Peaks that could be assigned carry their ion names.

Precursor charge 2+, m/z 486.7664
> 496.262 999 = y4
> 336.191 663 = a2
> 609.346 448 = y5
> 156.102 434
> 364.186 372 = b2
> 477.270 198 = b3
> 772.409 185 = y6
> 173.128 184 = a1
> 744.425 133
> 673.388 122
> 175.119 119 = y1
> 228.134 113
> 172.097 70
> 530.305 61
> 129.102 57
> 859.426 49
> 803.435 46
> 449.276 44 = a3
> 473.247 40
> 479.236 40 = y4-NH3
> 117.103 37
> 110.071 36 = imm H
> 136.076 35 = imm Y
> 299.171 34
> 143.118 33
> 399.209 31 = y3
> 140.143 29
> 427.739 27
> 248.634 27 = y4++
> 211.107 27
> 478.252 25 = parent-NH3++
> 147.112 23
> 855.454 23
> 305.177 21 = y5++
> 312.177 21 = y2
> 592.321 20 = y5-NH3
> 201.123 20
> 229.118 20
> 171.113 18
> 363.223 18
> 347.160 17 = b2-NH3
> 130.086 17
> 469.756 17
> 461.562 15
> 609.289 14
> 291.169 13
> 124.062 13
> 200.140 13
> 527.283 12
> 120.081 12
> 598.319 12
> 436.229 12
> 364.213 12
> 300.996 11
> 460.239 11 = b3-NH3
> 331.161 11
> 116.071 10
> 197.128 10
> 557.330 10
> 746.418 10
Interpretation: K[Lactyl]YIPSHR
ID confidence: fairly confident, 90%
Modifications: lactylation on K1
Elemental formula: C44H69N13O12
Calculated mass: 971.5189 Da
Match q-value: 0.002
Order not fixed by the main ion series: none

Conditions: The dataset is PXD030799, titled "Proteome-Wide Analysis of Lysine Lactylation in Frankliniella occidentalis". Organism(s): Frankliniella sp. BIOUG14947-G11. Whole thrips ground in liquid nitrogen, urea lysis, TCA precipitation, trypsin digestion, anti-L-lactyllysine antibody immunoaffinity enrichment; nanoLC reversed-phase C18, 60 min gradient, Orbitrap data-dependent MS/MS (HCD). Sample details: material: whole insect; extract: anti-lactyllysine immunoaffinity enrichment. The protein sample was treated with trypsin for digestion. The instrument was Q Exactive HF, and the fragmentation method was HCD.